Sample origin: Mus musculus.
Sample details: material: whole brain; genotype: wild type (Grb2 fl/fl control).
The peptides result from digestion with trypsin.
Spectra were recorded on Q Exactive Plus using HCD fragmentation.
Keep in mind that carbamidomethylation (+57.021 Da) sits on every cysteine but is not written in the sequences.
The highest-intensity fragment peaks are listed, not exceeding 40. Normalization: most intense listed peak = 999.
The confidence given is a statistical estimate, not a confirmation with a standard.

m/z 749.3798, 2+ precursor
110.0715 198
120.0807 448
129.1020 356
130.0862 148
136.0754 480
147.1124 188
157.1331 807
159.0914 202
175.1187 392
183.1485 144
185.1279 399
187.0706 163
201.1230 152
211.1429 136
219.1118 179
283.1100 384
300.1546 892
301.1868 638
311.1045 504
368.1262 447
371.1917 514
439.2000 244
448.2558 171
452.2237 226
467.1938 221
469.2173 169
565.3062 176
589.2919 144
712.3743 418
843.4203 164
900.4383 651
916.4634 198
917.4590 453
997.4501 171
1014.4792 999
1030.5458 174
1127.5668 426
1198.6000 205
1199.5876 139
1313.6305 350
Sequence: AIDALNGMFLNYR
Estimated probability: 99%
Mods: none; Monoisotopic mass: 1496.7446 Da; Precursor mass error: +0.3 ppm; Bonds covered: 10 of 12; Species: Mus musculus; Neutral mass: 1496.745 Da; Stretches of unproven order: A1-I2, N11-Y12
Peak labels:
y1	175.1187
y3	452.2237
y4	565.3062
y5	712.3743
y6	843.4203
y7	900.4383
y8	1014.4792
y9	1127.5668
y10	1198.6000
y11	1313.6305
b2	185.1279
b3	300.1546
b4	371.1917
y8-NH3	997.4501
a2	157.1331
DA internal	187.0706
F immonium	120.0807
Y immonium	136.0754
Probable co-eluting peptide: M(ox)YGVLPWNAFPGK, 2+, precursor 748.37. Ions: y1 147.1124, y3 301.1868, b2 311.1045, b3 368.1262, y4 448.2558, b4 467.1938, y8 916.4634